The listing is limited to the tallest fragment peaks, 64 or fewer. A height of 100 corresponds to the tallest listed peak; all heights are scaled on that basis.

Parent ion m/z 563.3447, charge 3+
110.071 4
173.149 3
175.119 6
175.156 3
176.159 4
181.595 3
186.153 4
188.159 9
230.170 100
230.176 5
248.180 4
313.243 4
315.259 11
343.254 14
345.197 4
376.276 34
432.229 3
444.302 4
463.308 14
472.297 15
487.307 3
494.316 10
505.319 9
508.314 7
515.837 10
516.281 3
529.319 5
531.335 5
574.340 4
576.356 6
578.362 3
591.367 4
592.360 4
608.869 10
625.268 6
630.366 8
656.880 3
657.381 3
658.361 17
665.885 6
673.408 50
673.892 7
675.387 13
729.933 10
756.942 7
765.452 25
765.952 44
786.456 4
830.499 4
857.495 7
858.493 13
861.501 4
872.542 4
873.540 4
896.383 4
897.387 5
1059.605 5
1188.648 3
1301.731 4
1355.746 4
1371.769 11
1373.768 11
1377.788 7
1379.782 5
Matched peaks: 230.170 (whole tag); 673.408 (y4); 376.276 (y1); 658.361 (b4); 472.297 (b2); 343.254 (b1); 315.259 (a1); 608.869 (y7(2+)); 515.837 (y5(2+)); 505.319 (y2); 630.366 (a4); 508.314 (b5(2+)); 576.356 (y3); 529.319 (b3); 444.302 (a2); 592.360 (b7(2+)); 657.381 (b8(2+)+i); 656.880 (b8(2+)); 487.307 (y2-H2O)
Interpretation: [TMT6plex]-LEGEK[TMT6plex]PAEK[TMT6plex] (prob. 0.99)
Modifications: a TMT 6/10/11-plex tag on the N-terminus, a TMT 6/10/11-plex tag on K5 and a TMT 6/10/11-plex tag on K9; Chemical formula: C67[13C]12H133N14[15N]3O22; Theoretical neutral mass: 1687.0125 Da; Precursor error: -0.1 ppm; Backbone bonds with an ion: 8 of 8; Order not fixed by the main ion series: none

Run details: The sample was obtained from Sus scrofa domesticus. Conditions of this sample: material: lung tissue; tmt mix: control and hydrogen sulfide inhalation lung samples; fraction: fraction 4. The digestion used trypsin. Which instrument and fragmentation? Orbitrap Fusion Lumos and HCD.